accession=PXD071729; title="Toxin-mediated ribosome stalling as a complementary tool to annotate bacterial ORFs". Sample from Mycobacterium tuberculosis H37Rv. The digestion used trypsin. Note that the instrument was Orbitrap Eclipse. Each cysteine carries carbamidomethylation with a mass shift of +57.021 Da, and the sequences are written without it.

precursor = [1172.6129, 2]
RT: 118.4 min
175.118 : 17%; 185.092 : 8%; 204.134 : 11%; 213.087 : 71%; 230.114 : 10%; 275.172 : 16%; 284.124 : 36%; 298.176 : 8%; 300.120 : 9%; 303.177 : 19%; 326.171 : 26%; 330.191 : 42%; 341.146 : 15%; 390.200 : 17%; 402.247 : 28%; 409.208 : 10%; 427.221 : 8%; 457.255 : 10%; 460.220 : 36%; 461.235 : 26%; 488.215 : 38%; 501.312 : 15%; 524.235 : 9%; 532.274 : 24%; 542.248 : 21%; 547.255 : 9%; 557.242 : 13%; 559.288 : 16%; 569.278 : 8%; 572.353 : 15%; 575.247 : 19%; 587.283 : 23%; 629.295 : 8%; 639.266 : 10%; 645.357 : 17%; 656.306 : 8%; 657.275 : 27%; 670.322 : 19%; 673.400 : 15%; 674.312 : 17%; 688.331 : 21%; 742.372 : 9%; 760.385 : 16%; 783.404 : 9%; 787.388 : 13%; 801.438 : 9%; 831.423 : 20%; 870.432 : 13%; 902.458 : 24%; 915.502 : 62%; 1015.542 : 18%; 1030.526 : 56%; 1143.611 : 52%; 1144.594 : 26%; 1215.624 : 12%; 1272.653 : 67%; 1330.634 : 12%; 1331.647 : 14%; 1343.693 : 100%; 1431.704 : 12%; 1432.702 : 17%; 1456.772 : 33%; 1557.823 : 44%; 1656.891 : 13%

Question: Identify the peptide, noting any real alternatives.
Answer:
* ISPDAGFVTLAEIDNQTAVVQR (firm)

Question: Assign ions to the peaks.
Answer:
175.118  y1
303.177  y2
402.247  y3
501.312  y4
572.353  y5
673.400  y6
915.502  y8
1030.526  y9
1143.611  y10
1272.653  y11
1343.693  y12
1456.772  y13
1557.823  y14
1656.891  y15
298.176  b3
688.331  b7
670.322  b7-H2O
870.432  b9-H2O
185.092  internal-SP
213.087  internal-PD
230.114  internal-QT
284.124  internal-PDA
300.120  internal-SPD
341.146  internal-PDAG
488.215  internal-PDAGF
587.283  internal-PDAGFV

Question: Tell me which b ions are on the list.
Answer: b3 and b7.

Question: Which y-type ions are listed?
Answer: y1, y2, y3, y4, y5, y6, y8, y9, y10, y11, y12, y13, y14 and y15.

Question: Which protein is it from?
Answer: Uncharacterized protein (Rv2342, P95238), residues 54 to 75.

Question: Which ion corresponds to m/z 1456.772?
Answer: The peak at m/z 1456.772 is the ion y13, which here means the last 13 residues (LAEIDNQTAVVQR), charge 1+.